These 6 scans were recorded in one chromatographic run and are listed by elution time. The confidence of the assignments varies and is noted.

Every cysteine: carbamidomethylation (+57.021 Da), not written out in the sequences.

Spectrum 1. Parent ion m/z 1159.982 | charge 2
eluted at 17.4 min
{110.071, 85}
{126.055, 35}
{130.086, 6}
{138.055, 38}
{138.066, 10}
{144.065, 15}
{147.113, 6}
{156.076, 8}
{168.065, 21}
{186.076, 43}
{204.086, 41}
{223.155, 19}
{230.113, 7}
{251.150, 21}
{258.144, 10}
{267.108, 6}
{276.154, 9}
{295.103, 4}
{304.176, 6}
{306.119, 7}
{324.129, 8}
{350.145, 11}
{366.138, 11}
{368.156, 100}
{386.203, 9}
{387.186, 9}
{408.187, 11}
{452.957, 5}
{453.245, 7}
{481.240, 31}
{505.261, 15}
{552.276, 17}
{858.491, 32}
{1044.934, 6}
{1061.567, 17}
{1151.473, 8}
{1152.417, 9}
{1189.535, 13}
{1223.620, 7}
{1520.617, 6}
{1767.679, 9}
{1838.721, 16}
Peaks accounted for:
147.113,y1 +K
276.154,y2 +E
505.261,y4 +TQ
1520.617,y14
1767.679,y16 +SC
1838.721,y17 +A
1044.934,y19^2+ +HL
368.156,b3 +TEH
481.240,b4 +L
552.276,b5 +A
1152.417,b10
130.086,y1-NH3
258.144,y2-H2O
386.203,y3-H2O
387.186,y3-NH3
350.145,b3-H2O
453.245,a4
1151.473,precursor-NH3^2+
223.155,HL-CO internal
230.113,QT internal
251.150,HL internal
267.108,EH internal
110.071,imm. H
Assignment: TEHLASCSEDSTTSSAQTQEK with a sodium ion in place of a proton (+21.982 Da); the site is not settled
Confidence in the match: 40%

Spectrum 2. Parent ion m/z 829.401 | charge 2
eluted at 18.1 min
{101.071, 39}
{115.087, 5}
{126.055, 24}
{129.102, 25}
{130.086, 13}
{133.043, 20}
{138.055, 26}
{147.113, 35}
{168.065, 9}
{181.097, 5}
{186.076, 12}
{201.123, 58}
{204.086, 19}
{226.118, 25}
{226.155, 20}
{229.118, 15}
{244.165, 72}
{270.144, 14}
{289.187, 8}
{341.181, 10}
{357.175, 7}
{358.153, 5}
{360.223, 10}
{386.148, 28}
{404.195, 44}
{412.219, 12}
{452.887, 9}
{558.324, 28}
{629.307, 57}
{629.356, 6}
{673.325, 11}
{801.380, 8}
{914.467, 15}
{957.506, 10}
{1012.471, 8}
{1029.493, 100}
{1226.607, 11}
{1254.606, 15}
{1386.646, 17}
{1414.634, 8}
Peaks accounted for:
147.113,y1 +K
244.165,y2 +P
404.195,y3 +C
629.307,y5 +PQ
229.118,b2 +DL
357.175,b3 +Q
914.467,b8
1029.493,b9 +D
1254.606,b11 +PQ
1414.634,b12 +C
129.102,y1-H2O
130.086,y1-NH3
226.155,y2-H2O
1012.471,b9-NH3
201.123,a2
1226.607,a11
1386.646,a12
226.118,PQ internal
386.148,PQC internal
101.071,imm. Q
133.043,imm. C(cam)
Assignment: DLQTAQRTDPQCPK
Confidence in the match: 98%
Monoisotopic mass: 1656.7890 Da; Intensity explained: 73%; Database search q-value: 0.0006; Species: Equus caballus

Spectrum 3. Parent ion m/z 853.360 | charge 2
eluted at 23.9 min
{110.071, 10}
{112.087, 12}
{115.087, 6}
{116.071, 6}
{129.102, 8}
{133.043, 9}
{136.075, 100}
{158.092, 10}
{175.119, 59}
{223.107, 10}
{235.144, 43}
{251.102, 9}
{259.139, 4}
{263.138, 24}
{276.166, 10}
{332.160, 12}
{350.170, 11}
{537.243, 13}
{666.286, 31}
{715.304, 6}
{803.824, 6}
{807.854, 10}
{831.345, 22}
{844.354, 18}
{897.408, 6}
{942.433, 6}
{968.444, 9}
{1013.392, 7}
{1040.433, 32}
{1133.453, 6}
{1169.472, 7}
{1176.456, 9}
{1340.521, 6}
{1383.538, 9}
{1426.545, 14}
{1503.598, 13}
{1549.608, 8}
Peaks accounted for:
175.119,y1 +R
276.166,y2 +T
537.243,y4 +TC
666.286,y5 +E
803.824,y12^2+
263.138,b2 +VY
350.170,b3 +S
1040.433,b8
1169.472,b9 +E
158.092,y1-NH3
259.139,y2-NH3
1013.392,y8-NH3
1176.456,y9-NH3
1426.545,y11-NH3
332.160,b3-H2O
235.144,a2
844.354,precursor-H2O^2+
223.107,YS-CO internal
251.102,YS internal
112.087,imm. R-NH3
133.043,imm. C(cam)
136.075,imm. Y
Assignment: VYSYYNLDETCTR and a sodium ion in place of a proton (+21.982 Da), position not fixed by the fragments
Confidence in the match: 90%
Species: Equus caballus

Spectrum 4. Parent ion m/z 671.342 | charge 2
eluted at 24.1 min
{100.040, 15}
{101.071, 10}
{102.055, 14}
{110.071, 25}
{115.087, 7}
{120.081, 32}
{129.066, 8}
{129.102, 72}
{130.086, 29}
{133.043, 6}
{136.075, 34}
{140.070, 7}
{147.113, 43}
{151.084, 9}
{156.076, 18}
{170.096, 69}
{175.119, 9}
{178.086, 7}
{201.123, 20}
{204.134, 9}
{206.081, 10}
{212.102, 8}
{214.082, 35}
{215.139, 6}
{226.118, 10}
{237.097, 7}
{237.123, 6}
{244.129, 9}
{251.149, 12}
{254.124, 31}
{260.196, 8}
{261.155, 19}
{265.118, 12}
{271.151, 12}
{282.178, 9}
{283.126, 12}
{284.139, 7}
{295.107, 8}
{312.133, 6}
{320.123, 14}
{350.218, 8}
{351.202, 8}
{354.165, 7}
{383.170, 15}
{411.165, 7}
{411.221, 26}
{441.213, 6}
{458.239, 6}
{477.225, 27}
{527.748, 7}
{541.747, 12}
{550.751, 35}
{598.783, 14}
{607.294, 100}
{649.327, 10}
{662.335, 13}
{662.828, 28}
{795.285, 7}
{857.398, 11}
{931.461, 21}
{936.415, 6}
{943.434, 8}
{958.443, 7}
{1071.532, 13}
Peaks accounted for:
147.113,y1 +K
260.196,y2 +L
411.221,y3 +E[+21.9819]
857.398,y7
958.443,y8 +T
1071.532,y9 +L
271.151,b2 +NR
931.461,b8
541.747,b9^2+ +E[+21.9819]
129.102,y1-H2O
130.086,y1-NH3
254.124,b2-NH3
662.335,precursor-H2O^2+
662.828,precursor-NH3^2+
136.075,imm. Y
Assignment: NRLTPYADELK and a sodium ion in place of a proton (+21.982 Da), position not fixed by the fragments
Confidence in the match: 90%
Species: Equus caballus

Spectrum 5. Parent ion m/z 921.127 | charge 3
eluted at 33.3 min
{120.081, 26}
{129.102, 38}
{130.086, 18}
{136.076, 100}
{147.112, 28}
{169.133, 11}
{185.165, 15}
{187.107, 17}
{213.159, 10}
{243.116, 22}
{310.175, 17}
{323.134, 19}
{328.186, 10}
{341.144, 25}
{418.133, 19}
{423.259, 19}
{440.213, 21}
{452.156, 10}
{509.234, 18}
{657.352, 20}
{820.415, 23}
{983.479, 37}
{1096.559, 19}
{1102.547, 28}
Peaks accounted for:
147.112,y1 +K
310.175,y2 +Y
423.259,y3 +L
1102.547,y18^2+
657.352,b7
820.415,b8 +Y
983.479,b9 +Y
1096.559,b10 +L
129.102,y1-H2O
130.086,y1-NH3
185.165,LV-CO internal
213.159,LV internal
328.186,VLD internal
440.213,YYL internal
136.076,imm. Y
Assignment: KAESAAVYYLVLDVEESDCPVLYK
Confidence in the match: 90%
Monoisotopic mass: 2760.3568 Da; Intensity explained: 71%; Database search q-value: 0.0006; Species: Equus caballus; Specificity: one end was not made by the enzyme

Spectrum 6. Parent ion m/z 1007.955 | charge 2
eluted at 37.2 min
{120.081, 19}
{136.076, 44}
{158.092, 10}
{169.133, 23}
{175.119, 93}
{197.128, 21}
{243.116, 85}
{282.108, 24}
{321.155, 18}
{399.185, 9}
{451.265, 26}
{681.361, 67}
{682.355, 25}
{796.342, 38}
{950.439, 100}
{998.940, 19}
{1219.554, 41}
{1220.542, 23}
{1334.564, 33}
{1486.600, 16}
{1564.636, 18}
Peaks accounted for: none made
Assignment: unidentified

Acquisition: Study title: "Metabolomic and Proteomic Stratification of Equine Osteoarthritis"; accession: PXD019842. Sample source (organism): Equus caballus. Conditions of this sample: material: synovial fluid; extract: ProteoMiner depleted. The sample was digested using trypsin. Instrument | Q Exactive.